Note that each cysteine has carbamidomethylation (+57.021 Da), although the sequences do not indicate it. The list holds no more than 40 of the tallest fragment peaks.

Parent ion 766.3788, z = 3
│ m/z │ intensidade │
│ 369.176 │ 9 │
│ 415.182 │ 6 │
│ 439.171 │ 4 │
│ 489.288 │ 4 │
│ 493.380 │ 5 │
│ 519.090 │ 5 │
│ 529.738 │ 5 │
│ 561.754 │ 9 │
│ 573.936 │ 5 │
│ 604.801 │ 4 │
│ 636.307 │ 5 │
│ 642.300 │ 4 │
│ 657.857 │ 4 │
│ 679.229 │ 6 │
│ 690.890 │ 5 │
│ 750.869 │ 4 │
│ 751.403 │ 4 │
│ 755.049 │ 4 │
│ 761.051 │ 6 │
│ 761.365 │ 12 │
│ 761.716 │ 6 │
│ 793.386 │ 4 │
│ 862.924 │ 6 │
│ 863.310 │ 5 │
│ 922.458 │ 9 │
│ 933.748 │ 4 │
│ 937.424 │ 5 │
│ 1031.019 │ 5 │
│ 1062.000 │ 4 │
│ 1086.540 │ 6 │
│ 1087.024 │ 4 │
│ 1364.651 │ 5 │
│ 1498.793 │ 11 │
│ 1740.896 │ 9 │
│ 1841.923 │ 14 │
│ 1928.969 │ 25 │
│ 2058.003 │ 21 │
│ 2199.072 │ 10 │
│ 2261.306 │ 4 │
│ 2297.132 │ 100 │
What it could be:
1. (+26.02)-VNESTQNWHQLENIGNFIK: 40%
Precursor neutral mass: 2296.115 Da
Assigned peaks: 2297.132 = parent, 1928.969 = y16, 2058.003 = y17, 1841.923 = y15, 1498.793 = y12, 369.176 = b3, 1740.896 = y14, 561.754 = b9^2+, 1086.540 = y18^2+, 937.424 = b16-NH3^2+

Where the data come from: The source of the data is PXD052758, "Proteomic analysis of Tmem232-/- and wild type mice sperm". In terms of species, the sample is from Mus musculus. Conditions of this sample: material: sperm from caudal epididymis; time: 8 weeks old; multiplexed genotypes: Tmem232 knockout and wild type. Peptides were produced with trypsin as the protease. What were the spectra measured on? timsTOF Pro. Note that fragments of known charge are reported as if singly charged.